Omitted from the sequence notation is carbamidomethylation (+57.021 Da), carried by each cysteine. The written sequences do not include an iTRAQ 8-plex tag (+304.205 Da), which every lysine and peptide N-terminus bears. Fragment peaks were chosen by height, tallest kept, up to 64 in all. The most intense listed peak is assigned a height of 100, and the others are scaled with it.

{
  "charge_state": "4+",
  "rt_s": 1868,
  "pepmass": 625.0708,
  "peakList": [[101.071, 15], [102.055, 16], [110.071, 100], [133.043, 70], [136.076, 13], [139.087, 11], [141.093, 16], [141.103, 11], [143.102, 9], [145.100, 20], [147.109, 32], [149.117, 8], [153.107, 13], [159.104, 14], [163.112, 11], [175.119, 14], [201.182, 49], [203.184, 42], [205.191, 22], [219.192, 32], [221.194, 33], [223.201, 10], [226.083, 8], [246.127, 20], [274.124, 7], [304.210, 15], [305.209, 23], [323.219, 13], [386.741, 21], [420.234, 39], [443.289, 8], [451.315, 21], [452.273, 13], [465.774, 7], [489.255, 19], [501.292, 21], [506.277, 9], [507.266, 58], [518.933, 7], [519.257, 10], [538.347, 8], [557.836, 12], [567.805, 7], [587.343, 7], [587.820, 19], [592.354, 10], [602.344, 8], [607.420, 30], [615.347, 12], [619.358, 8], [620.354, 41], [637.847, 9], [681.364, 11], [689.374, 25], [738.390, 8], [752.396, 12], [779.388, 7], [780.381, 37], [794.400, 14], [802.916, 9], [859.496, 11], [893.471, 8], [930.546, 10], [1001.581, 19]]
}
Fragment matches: 175.12 (y1), 607.42 (y2), 304.21 (y2²⁺), 859.50 (y4), 930.55 (y5), 465.77 (y5²⁺), 1001.58 (y6), 501.29 (y6²⁺), 557.84 (y7²⁺), 637.85 (y8²⁺), 681.36 (y9²⁺), 738.39 (y10²⁺), 802.92 (y11²⁺), 420.23 (b1), 507.27 (b2), 620.35 (b3), 780.38 (b4), 893.47 (b5), 794.40 (y11-NH3²⁺), 489.26 (b2-H2O), 602.34 (b3-H2O), 592.35 (a3), 102.06 (imm(E)), 110.07 (imm(H)), 133.04 (imm(C(cam)))
Candidates, best first:
* N[+0.9840]SLCIENSCIAAHDKR (99%)
Molecular formula: C89[13C]14H173N31[15N]2O34S2 | Theoretical neutral mass: 2496.2675 Da | Explained intensity: 49% | Bond coverage: 14 of 15 | Protein: Transforming growth factor-beta-induced protein ig-h3 (TGFBI, A0A452DR78) | Protein's organism: Capra hircus | Neutral mass: 2496.254 Da

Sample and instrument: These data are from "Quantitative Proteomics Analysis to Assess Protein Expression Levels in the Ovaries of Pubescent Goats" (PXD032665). The sample was prepared from Capra hircus. The sample: strain: Anhui white goat; material: ovary; itraq mix: prepubertal and pubertal ovaries. Protease: trypsin. The peptides were measured on Q Exactive HF.